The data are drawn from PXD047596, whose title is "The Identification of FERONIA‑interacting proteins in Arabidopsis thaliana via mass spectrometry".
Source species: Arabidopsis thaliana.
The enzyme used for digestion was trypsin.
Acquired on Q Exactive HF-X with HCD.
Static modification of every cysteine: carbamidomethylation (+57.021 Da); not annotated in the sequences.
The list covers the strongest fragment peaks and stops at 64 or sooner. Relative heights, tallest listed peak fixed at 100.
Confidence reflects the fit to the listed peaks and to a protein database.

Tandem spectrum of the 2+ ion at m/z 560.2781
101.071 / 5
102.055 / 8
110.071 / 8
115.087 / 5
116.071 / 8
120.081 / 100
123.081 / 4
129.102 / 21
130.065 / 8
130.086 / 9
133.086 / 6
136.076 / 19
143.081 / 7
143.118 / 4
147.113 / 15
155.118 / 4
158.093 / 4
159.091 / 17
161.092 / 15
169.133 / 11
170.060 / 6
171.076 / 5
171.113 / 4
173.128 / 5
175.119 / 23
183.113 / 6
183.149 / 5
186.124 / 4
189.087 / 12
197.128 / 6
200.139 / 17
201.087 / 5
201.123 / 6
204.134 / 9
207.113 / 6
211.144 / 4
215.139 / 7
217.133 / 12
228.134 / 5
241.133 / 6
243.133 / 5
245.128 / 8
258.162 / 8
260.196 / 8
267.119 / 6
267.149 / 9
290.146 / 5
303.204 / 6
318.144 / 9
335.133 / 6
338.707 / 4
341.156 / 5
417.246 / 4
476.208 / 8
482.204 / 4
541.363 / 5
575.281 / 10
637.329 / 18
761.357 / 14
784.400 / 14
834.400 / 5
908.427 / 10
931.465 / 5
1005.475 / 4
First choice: TSFFGYNVGK, confident, 99%
Modifications: none
Chemical formula: C53H74N12O15
Error: +1.8 ppm
Share of listed intensity explained: 45%
Ion assignments: {"120.081": "immonium F", "129.102": "y1-H2O", "130.086": "y1-NH3", "136.076": "immonium Y", "147.113": "y1", "161.092": "a2", "171.076": "b2-H2O", "186.124": "y2-H2O", "189.087": "b2", "204.134": "y2", "303.204": "y3", "318.144": "b3-H2O", "335.133": "GYN internal", "417.246": "y4", "482.204": "FGYN internal", "637.329": "y6", "784.400": "y7", "931.465": "y8"}